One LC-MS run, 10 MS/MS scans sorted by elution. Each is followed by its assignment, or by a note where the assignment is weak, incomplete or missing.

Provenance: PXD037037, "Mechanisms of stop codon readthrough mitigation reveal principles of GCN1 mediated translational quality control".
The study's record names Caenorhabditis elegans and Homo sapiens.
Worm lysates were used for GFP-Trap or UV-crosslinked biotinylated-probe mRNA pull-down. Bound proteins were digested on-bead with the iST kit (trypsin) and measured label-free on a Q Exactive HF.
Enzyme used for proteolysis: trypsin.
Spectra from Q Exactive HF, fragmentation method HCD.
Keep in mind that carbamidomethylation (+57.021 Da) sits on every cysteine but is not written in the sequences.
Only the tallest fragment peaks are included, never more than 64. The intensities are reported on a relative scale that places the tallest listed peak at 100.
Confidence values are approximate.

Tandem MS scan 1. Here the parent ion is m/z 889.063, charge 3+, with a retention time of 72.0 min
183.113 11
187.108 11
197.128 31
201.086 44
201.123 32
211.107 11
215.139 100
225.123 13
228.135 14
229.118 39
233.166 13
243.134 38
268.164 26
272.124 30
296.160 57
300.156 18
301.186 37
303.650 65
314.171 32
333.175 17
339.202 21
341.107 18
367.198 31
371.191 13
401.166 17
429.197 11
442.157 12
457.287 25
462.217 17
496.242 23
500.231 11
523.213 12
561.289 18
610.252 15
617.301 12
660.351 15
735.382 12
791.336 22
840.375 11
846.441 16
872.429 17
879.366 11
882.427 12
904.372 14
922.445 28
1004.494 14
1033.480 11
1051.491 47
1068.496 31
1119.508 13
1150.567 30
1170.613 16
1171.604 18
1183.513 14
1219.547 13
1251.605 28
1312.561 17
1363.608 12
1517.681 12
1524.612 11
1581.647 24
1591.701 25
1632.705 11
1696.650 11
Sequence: ELAAEVEVQDGPN(+0.98)EDGEM(+15.99)FMRPGK
Chance of being right: 75%
Also possible: ELAAEVEVQDGPN(+0.98)EDGEMFM(+15.99)RPGK [10%]
The fragments leave the site open.
Fragment annotation (first sequence): y3 = 301.186, y4 = 457.287, y7 = 882.427, y9 = 1068.496, y10 = 1183.513, y11 = 1312.561, y14 = 1581.647, y14++ = 791.336, b2 = 243.134, b3 = 314.171, y2-NH3 = 187.108, y9-CH4SO = 1004.494, y16-NH3++ = 904.372, b2-H2O = 225.123, b3-H2O = 296.160, b4-H2O = 367.198, b5-H2O = 496.242, a2 = 215.139, internal AAE = 272.124, internal AEV = 300.156, internal AAEV = 371.191, internal AEVE = 429.197

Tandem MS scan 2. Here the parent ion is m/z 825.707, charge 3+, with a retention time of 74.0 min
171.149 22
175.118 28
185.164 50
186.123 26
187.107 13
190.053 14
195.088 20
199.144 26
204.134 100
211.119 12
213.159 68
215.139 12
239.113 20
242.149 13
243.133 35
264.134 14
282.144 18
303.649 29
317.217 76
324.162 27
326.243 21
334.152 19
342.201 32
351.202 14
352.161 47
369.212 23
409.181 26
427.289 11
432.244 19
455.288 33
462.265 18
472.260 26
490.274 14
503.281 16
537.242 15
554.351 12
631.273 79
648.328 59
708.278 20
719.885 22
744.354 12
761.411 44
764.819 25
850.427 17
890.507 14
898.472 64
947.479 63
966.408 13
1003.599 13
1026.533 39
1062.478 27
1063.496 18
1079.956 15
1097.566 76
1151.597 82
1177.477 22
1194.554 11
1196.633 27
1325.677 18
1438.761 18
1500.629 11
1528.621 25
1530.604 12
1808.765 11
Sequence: no reliable match

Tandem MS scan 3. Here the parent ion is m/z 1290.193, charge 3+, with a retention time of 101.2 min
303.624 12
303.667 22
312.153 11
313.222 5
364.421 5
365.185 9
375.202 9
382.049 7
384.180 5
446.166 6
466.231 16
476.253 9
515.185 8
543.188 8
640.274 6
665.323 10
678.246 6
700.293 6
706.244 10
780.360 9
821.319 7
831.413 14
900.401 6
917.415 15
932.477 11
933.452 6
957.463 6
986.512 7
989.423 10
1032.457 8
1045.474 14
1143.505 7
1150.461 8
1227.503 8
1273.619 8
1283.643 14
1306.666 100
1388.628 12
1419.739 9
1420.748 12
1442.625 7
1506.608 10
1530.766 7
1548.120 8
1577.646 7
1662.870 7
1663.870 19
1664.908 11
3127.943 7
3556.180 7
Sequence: SGWDNYEFDINEVEEGPVFAMCM(+31.99)AGAHDQATM(+15.99)AK
Chance of being right: 30%
Also possible: SGWDNYEFDINEVEEGPVFAM(+31.99)CMAGAHDQATM(+15.99)AK [10%]
The fragments leave the site open.
Fragment annotation (first sequence): y3 = 365.185, y4 = 466.231, y6 = 665.323, y7 = 780.360, y8 = 917.415, y10 = 1045.474, y12++ = 640.274, y15++ = 821.319, y21++ = 1150.461, b4 = 446.166, b10 = 1227.503, y8-NH3 = 900.401, y14-CH4SO = 1506.608, y15-CH4SO = 1577.646, b5-NH3 = 543.188, b6-NH3 = 706.244

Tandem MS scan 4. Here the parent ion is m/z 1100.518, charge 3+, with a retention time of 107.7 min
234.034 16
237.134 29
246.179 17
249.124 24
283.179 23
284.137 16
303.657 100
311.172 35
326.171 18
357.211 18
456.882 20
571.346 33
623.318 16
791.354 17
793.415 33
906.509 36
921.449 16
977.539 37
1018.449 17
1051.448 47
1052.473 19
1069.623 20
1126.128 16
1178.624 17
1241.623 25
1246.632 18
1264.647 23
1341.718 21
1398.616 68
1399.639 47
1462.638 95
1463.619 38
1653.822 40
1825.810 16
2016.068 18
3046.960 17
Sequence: VHLDSAVALAAESPVNMMPWQGDTNNM(+15.99)IDR with an M+1 precursor
Chance of being right: 70%
Also possible: VHLDSAVALAAESPVN(+0.98)MMPWQGDTNNM(+15.99)IDR [15%]
Either deamidation, or the instrument picked a heavier isotope.
Fragment annotation (first sequence): y9 = 1051.448, y12 = 1462.638, b2 = 237.134, b6 = 623.318, b8 = 793.415, b9 = 906.509, b10 = 977.539, b13 = 1264.647, y18-H2O++ = 1052.473, b13-H2O = 1246.632, internal PVN = 311.172

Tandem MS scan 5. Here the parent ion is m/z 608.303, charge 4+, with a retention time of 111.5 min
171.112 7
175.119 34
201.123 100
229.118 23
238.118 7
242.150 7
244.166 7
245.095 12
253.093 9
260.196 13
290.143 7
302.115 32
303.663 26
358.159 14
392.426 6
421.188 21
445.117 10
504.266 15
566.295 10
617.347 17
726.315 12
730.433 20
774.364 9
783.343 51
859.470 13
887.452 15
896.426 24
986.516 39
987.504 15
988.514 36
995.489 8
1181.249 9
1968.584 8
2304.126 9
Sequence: DHWVHVLVPM(+15.99)GFVIGCYLDR with an M+1 precursor
Chance of being right: 98%
Also possible: -
Formula: C112H165N29O28S2 | Calculated monoisotopic mass: 2428.1820 Da
Fragment annotation: y1 = 175.119, y2 = 290.143, y4 = 566.295, y5 = 726.315, y6 = 783.343, y7 = 896.426, y8 = 995.489, b2 = 253.093, b6 = 774.364, b7 = 887.452, b8 = 986.516, y17-NH3++ = 987.504, internal PM(+15.99)G = 302.115

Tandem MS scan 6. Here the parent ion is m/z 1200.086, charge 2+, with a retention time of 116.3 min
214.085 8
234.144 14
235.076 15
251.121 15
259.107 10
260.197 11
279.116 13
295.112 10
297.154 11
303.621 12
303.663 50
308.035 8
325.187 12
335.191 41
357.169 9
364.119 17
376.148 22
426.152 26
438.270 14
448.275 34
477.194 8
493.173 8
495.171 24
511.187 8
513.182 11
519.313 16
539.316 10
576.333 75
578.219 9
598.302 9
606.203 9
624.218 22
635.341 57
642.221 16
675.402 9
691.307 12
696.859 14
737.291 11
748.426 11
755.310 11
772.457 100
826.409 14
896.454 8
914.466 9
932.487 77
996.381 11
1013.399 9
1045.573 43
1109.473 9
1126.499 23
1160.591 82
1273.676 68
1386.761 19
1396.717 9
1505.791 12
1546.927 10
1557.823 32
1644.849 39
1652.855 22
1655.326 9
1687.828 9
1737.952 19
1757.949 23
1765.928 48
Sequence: MFM(+15.99)SELSGNIIDICPVGALTSK
Chance of being right: 80%
Also possible: M(+15.99)FMSELSGNIIDICPVGALTSK [20%]
The fragments leave the site open.
Fragment annotation (first sequence): y2 = 234.144, y3 = 335.191, y4 = 448.275, y5 = 519.313, y6 = 576.333, y7 = 675.402, y8 = 772.457, y9 = 932.487, y10 = 1045.573, y11 = 1160.591, y12 = 1273.676, y13 = 1386.761, y15 = 1557.823, y16 = 1644.849, y17 = 1757.949, b2 = 279.116, b3 = 426.152, b4 = 513.182, b5 = 642.221, b6 = 755.310, b9 = 1013.399, b10 = 1126.499, y9-H2O = 914.466, b4-H2O = 495.171, b5-H2O = 624.218, b6-CH4SO = 691.307, b6-H2O = 737.291, b9-NH3 = 996.381, b10-NH3 = 1109.473, a2 = 251.121, internal M(+15.99)S = 235.076, internal FM(+15.99) = 295.112, internal PVGA = 325.187, internal M(+15.99)SE = 364.119, internal PVGAL = 438.270, internal FM(+15.99)SE = 511.187, internal PVGALT = 539.316

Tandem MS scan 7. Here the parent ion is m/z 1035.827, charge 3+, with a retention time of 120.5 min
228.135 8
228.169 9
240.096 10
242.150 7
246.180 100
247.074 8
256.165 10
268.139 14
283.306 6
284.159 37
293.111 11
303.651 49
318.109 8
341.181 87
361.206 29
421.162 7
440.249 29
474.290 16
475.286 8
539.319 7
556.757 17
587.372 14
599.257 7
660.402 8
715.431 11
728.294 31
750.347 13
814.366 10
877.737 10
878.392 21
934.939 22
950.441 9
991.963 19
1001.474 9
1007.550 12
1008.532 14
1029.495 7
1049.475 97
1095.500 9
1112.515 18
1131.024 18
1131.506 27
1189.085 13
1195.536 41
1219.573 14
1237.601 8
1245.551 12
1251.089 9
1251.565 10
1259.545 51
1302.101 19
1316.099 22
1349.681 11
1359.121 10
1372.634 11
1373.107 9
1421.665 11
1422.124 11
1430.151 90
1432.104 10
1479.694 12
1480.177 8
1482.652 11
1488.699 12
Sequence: no reliable match

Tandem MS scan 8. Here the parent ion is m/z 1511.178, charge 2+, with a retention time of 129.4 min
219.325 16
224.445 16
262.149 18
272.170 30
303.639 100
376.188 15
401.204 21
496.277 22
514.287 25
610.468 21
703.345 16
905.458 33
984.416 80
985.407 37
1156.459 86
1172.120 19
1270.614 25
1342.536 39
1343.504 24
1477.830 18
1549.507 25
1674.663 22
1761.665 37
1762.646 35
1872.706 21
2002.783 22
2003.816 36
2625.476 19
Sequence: LLASEIYDILQSSNMADGDSFNEMNSR with an M+1 precursor
Chance of being right: 80%
Also possible: LLASEIYDILQ(+0.98)SSNMADGDSFNEMNSR [5%]
Either deamidation, or the instrument picked a heavier isotope.
Fragment annotation (first sequence): y2 = 262.149, y3 = 376.188, y8 = 984.416, y10 = 1156.459, y12 = 1342.536, y15 = 1674.663, y16 = 1761.665, b5 = 514.287, b8 = 905.458, y17-NH3 = 1872.706, b5-H2O = 496.277, internal LASE = 401.204

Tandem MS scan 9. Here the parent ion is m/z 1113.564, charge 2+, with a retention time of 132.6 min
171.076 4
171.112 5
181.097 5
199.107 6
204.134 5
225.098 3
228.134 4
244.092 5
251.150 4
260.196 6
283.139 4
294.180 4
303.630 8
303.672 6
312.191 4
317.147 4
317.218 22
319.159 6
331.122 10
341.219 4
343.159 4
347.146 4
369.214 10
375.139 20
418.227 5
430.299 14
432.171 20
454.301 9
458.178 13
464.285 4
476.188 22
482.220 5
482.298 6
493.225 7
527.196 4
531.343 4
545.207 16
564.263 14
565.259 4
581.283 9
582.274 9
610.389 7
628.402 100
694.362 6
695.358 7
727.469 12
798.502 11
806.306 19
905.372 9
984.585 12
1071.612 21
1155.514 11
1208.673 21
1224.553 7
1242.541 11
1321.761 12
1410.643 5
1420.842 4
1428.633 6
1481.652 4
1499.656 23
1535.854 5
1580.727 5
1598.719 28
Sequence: unidentified

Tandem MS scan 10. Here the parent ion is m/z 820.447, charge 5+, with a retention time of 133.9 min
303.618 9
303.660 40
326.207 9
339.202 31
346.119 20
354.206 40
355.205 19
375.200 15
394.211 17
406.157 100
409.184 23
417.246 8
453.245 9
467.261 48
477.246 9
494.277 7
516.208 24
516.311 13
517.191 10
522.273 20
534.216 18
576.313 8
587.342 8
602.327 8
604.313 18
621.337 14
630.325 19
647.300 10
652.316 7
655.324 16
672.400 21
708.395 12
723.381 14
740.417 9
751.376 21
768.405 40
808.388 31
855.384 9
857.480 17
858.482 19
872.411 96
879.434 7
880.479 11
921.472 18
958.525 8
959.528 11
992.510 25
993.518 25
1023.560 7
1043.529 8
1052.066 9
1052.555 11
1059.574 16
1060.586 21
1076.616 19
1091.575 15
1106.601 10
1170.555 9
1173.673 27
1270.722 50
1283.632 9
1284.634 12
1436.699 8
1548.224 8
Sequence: GVDHLTNAIAVCGQPQQLLQVLQQTLPPPVFQMLLTK with an M+2 precursor
Chance of being right: 80%
Also possible: -
Fragment annotation: y7 = 880.479, y9 = 1076.616, y10 = 1173.673, y10++ = 587.342, y11 = 1270.722, b4 = 409.184, b5 = 522.273, b8 = 808.388, b9 = 921.472, b10 = 992.510, b11 = 1091.575, b14 = 1436.699, y9-NH3 = 1059.574, internal CGQ = 346.119, internal VFQ = 375.200, internal PQQL = 467.261, b10 isotope = 993.518, y9-NH3 isotope = 1060.586